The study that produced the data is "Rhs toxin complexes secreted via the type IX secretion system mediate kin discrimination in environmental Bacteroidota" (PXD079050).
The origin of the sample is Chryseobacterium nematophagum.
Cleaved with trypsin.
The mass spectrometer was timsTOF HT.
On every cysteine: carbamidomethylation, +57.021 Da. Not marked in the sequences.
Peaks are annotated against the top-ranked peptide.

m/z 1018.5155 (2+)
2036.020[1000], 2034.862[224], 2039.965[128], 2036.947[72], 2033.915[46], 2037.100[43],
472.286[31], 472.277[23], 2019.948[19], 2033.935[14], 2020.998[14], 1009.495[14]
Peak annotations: y4 at 472.28, precursor-18^2 at 1009.50, precursor at 2036.02
Potential peptides:
- KGYENLNSELLTSDPVEK, probability 60%
- something else, probability 40%
Measured neutral mass: 2035.016 Da